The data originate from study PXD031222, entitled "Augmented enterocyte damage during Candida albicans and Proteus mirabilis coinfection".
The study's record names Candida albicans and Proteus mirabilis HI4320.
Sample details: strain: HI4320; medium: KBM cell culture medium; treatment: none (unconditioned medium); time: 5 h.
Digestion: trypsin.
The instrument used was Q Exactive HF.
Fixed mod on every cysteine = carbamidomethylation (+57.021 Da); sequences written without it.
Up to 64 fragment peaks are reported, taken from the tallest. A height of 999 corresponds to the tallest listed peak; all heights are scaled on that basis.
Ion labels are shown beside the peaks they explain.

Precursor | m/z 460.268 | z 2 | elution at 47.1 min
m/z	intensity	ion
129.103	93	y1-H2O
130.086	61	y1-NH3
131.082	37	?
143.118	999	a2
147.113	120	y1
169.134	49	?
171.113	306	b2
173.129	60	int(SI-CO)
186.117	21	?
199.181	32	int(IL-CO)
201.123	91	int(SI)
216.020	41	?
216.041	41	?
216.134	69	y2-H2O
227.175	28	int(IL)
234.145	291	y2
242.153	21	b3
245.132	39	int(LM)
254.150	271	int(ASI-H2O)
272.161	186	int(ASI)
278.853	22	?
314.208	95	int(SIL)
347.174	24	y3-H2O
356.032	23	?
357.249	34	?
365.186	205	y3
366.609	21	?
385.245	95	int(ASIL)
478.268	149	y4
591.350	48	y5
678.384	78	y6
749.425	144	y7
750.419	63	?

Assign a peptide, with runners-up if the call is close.
  AVASILMSK (prob. 99%)